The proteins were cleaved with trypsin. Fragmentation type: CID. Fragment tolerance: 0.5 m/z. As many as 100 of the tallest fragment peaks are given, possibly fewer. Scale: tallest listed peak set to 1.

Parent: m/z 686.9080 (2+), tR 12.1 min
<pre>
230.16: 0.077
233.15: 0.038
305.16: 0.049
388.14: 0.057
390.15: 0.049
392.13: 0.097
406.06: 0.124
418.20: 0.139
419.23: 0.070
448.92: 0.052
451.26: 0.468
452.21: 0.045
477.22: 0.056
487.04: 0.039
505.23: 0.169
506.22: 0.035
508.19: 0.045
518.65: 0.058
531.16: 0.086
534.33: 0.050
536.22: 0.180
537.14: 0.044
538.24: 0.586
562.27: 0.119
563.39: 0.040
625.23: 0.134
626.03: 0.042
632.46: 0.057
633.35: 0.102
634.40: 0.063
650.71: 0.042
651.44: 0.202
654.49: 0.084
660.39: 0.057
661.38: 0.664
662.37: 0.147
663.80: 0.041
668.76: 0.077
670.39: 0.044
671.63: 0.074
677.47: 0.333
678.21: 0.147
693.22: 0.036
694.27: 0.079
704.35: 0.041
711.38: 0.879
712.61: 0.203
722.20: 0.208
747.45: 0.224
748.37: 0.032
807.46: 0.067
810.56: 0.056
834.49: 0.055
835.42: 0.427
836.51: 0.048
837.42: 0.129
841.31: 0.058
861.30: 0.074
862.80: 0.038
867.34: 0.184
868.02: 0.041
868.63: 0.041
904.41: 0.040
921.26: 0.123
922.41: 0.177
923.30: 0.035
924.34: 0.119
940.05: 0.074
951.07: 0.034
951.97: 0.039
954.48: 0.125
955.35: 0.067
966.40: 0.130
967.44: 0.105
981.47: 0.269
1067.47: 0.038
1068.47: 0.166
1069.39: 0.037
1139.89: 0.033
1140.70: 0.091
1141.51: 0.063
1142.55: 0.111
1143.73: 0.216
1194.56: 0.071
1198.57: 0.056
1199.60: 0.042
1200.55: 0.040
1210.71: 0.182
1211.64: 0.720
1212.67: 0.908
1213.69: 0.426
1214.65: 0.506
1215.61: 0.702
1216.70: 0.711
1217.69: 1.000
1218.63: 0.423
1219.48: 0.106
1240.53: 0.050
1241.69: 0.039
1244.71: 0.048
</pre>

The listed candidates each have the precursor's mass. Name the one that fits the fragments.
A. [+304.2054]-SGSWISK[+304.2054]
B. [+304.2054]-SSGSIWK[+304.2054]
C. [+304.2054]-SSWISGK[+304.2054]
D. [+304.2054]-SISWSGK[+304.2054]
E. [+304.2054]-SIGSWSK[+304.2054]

[+304.2054]-SGSWISK[+304.2054], listed as A. Matching b and y ions: 13 for A, 7 for B, 5 for C, 7 for D and 10 for E.

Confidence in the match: very strong
Explained peaks:
392.13 b1
451.26 y1
452.21 y1 isotope
508.19 a3
536.22 b3
537.14 b3 isotope
538.24 y2
633.35 y3-H2O
651.44 y3
677.47 parent-H2O 2+
694.27 a4
704.35 b4-H2O
722.20 b4
835.42 b5
836.51 b5 isotope
837.42 y4
904.41 b6-H2O
922.41 b6
923.30 b6 isotope
924.34 y5
981.47 y6